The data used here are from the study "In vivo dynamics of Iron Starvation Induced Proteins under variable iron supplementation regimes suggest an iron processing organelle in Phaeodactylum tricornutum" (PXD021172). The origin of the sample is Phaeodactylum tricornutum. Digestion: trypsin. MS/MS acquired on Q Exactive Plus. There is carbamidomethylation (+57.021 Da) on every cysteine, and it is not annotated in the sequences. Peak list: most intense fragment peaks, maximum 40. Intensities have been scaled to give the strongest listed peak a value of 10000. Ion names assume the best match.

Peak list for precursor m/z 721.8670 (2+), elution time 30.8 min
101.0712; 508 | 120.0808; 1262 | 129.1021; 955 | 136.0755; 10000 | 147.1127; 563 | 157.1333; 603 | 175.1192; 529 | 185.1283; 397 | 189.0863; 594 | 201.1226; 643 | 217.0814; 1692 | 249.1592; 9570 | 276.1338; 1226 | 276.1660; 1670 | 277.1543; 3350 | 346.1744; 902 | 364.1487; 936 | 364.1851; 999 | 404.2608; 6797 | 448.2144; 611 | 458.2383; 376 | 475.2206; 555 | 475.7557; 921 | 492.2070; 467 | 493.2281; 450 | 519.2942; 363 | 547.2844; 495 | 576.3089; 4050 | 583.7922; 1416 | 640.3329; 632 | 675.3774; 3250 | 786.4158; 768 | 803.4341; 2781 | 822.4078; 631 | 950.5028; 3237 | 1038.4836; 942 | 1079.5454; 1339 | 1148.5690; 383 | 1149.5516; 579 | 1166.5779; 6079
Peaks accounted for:
147.1127 y1
404.2608 y3
576.3089 y5
675.3774 y6
803.4341 y7
950.5028 y8
475.7557 y8²⁺
1079.5454 y9
1166.5779 y10
583.7922 y10²⁺
640.3329 y11²⁺
277.1543 b2
364.1851 b3
493.2281 b4
129.1021 y1-H2O
786.4158 y7-NH3
1148.5690 y10-H2O
1149.5516 y10-NH3
346.1744 b3-H2O
475.2206 b4-H2O
249.1592 a2
189.0863 int SE-CO
201.1226 int LS
217.0814 int SE
276.1338 int FQ
364.1487 int SEF
492.2070 int SEFQ
101.0712 Q immonium
120.0808 F immonium
136.0755 Y immonium
ID: YLSEFQVGDTRK, probability 0.99
Modified residues: none
Chemical formula: C64H99N17O21
Theoretical neutral mass: 1441.7201 Da
Mass error: -0.5 ppm
Bonds covered: 9 of 11
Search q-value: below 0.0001
Neutral mass: 1441.719 Da